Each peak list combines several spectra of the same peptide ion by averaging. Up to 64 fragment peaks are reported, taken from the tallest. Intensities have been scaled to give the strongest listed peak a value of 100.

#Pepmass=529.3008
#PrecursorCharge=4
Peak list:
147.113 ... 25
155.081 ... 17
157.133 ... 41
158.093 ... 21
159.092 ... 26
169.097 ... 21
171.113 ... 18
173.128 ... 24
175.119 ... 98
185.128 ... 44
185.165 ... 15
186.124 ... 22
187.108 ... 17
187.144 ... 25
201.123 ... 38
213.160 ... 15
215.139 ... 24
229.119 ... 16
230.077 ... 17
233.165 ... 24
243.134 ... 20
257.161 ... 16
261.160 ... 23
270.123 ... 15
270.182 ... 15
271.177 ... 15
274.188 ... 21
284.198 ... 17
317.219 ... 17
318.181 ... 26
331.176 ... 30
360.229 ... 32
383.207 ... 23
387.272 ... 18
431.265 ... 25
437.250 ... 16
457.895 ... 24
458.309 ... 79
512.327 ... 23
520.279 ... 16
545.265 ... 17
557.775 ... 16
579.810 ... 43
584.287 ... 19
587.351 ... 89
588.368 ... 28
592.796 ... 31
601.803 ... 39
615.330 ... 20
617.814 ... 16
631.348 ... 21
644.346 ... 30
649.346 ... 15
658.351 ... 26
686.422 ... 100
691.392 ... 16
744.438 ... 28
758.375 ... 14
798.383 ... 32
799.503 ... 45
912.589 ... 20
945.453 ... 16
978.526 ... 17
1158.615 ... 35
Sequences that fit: {"[+57.0215]-IATEDRETKTLIVEAIVR": 0.65, "IATEDRETK[+57.0215]TLIVEAIVR": 0.10, "IATEDRE[+57.0215]TKTLIVEAIVR": 0.10, "IATE[+57.0215]DRETKTLIVEAIVR": 0.10}
From protein: RNA-binding protein YhbY (yhbY, P0AGK4)
Residues: 51-68
Organism: Escherichia coli
Peak labels (best match): 686.42 -> y6+, 175.12 -> y1+, 587.35 -> y5+, 458.31 -> y4+, 799.50 -> y7+, 601.80 -> b10++, 592.80 -> b10-H2O++, 658.35 -> b11++, 274.19 -> y2+, 158.09 -> y1-NH3+, 912.59 -> y8+, 171.11 -> b1+, 387.27 -> y3+, 284.20 -> int AIV, 257.16 -> y2-NH3+, 649.35 -> b11-H2O++

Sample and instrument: Organism(s): Escherichia coli. For these spectra the fragmentation method was HCD.